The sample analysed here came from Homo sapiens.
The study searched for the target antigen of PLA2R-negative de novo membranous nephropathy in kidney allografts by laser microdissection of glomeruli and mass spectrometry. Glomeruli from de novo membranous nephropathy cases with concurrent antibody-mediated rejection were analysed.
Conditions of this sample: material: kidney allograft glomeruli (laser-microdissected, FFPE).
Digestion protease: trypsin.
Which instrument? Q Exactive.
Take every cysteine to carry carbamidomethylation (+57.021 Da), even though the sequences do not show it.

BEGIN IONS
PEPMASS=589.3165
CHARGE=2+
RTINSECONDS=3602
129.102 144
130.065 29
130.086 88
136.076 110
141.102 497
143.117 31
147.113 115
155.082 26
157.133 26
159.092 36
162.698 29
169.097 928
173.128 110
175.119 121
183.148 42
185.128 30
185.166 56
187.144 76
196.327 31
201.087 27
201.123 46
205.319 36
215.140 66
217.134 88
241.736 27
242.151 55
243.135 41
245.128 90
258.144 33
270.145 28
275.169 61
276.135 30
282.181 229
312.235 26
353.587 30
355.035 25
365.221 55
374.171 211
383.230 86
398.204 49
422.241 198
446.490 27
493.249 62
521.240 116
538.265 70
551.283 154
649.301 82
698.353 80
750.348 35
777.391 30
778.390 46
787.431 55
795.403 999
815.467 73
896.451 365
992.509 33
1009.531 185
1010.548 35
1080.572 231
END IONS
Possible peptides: {"PALTPFEFQK": 0.99}
Molecular formula: C57H84N12O15 | Calculated monoisotopic mass: 1176.6179 Da | Mass error: +0.5 ppm | Matched intensity: 80% | Backbone bonds with an ion: 9 of 9 | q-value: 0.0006 | Protein match: Laminin subunit gamma-1 (LAMC1, P11047) | Order not shown by the fragments: none
Explained peaks:
y1-18 129.102
y1-17 130.086
a2 141.102
y1 147.113
internal-AL-28 157.133
b2 169.097
internal-AL 185.128
internal-LT-28 187.144
internal-LT 215.140
internal-PF-28 217.134
internal-PF 245.128
y2-17 258.144
y2 275.169
internal-FQ 276.135
b3 282.181
b4-18 365.221
internal-PFE 374.171
b4 383.230
y6(2+) 398.204
y3 422.241
internal-PFEF 521.240
y4 551.283
internal-PFEFQ 649.301
y5 698.353
y6-18 777.391
y6 795.403
y7 896.451
y8-17 992.509
y8 1009.531
y9 1080.572